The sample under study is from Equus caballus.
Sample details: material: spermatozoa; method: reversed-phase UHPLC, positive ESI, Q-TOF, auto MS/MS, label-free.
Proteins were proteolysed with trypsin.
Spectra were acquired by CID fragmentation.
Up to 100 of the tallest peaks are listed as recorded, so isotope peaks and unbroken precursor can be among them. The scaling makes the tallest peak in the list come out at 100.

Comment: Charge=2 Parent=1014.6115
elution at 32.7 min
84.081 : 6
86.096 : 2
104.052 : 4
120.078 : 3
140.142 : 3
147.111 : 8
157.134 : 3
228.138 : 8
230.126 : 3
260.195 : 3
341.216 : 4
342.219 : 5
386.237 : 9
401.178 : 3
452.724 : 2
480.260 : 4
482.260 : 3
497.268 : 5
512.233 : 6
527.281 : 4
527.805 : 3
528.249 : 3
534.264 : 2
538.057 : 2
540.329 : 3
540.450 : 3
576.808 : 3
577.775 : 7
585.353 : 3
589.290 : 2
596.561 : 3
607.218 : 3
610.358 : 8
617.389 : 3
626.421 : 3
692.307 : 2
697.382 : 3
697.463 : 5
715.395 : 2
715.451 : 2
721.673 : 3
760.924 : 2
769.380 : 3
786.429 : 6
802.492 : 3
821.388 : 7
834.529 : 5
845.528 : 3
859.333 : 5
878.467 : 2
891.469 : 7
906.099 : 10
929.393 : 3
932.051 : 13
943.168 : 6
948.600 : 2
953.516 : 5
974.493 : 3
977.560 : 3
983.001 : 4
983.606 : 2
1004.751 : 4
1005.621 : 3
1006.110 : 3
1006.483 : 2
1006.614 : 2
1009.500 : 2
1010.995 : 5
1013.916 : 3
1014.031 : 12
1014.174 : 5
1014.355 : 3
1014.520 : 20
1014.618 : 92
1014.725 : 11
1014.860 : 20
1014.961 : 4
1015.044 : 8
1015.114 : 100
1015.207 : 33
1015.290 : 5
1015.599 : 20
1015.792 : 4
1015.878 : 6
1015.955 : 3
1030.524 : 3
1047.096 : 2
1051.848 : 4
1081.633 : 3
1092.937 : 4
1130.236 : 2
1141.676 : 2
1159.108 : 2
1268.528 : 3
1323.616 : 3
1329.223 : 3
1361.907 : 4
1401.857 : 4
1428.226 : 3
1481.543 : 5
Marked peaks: 84.081 (imm. K-NH3), 86.096 (imm. L/I), 147.111 (y_1), 228.138 (b_2), 260.195 (y_2), 341.216 (b_3), 497.268 (b_5-H2O), 610.358 (b_6-H2O), 626.421 (y_6), 697.382 (b_7-H2O), 697.463 (y_7), 715.395 (b_7), 834.529 (y_8), 948.600 (y_19-H2O++), 1005.621 (precursor-H2O++), 1081.633 (b_11)
Best candidate: [Carbamyl]-ALLSSLSGPVLLHAPVVALK
Est. probability: 0.90
PTMs: carbamylation on the N-terminus | Precursor error: -2.9 ppm | Share of listed intensity explained: 10% | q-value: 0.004